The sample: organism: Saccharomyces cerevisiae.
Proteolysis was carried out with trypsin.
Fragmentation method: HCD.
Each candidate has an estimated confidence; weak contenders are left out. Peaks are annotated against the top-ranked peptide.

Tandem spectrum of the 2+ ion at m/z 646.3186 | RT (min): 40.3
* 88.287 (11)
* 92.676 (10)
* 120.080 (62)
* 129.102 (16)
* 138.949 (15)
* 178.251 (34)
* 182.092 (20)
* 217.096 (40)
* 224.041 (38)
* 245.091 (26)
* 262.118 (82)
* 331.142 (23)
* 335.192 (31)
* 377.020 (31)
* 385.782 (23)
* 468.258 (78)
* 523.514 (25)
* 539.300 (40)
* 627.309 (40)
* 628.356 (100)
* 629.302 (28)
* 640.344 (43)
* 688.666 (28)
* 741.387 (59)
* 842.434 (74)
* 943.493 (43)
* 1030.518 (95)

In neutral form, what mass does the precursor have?
In daltons, 1290.623, from (m/z − 1.00728) × 2.

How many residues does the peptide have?
12 amino acid residues.

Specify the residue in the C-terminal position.
Lysine (K).

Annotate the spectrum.
120.080: imm. F
129.102: y1-H2O
245.091: b2-NH3
262.118: b2
331.142: b3-H2O
468.258: y4
539.300: y5
640.344: y6
741.387: y7
842.434: y8
943.493: y9
1030.518: y10

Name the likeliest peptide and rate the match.
FNSTTTTAPSHK
Certainty: confident, 99%

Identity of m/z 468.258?
m/z 468.258 = y4; the last 4 residues (PSHK), charge 1+.

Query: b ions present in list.
b2.

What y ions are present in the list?
y4, y5, y6, y7, y8, y9 and y10.